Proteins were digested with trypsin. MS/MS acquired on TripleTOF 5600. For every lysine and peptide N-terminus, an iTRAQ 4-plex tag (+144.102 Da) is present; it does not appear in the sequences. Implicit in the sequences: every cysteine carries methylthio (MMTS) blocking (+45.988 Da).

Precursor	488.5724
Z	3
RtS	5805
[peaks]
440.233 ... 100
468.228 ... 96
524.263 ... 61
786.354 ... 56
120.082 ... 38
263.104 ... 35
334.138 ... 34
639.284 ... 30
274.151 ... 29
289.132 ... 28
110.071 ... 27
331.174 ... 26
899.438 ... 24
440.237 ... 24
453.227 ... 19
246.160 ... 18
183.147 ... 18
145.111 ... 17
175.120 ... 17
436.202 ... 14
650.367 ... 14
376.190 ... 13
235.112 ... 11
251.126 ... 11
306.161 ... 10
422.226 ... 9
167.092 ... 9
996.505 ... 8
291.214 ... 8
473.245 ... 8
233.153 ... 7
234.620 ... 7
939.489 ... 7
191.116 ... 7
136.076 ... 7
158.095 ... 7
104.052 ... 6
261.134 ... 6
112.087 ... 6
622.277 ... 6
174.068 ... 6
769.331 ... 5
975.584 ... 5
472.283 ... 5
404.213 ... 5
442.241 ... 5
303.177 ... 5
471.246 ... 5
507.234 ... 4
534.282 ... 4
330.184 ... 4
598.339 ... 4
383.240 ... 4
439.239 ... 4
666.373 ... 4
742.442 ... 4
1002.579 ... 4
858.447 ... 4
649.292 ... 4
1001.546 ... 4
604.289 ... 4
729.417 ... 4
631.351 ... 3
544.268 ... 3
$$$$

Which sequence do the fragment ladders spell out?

The 3+ precursor ion, m/z 488.5724, has neutral mass 1462.695 Da.

y ions in order from the C-terminus, measured from water plus a proton (19.018):
y1 175.120: +156.102 = R
y2 306.161: +131.041 = M
y3 453.227: +147.066 = F
y4 524.263: +71.036 = A
y5 639.284: +115.021 = D
y6 786.354: +147.070 = F
y7 899.438: +113.084 = L/I
y8 996.505: +97.067 = P
Step from the last y ion to MH+: 467.20 = a stretch that the mass alone does not identify

b ions: N-terminus first, starting mass one proton (1.007):
b1 274.151: +273.144 = E with the terminal +144.10
b2 331.174: +57.023 = G
b3 468.228: +137.054 = H

Sequence matched: EGHPLFDAFMR (theoretical mass 1462.715 Da). The masses do not tell L from I, so that choice is not read from the ladders.

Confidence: 99%
Annotation:
ion	m/z
Imm-M	104.052
Imm-H	110.071
Imm-R-NH3	112.087
Imm-F	120.082
y1-NH3+	158.095
y1+	175.120
b3++	234.620
a1+	246.160
int(FD)	263.104
b1+	274.151
y2-NH3+	289.132
a2+	303.177
y2+	306.161
b2+	331.174
int(FDA)	334.138
b6-H2O++	404.213
y3-NH3+	436.202
a3+	440.237
y3+	453.227
b3+	468.228
y4-NH3+	507.234
y4+	524.263
y5-NH3+	622.277
y5+	639.284
y6-NH3+	769.331
y6+	786.354
y7+	899.438
y8+	996.505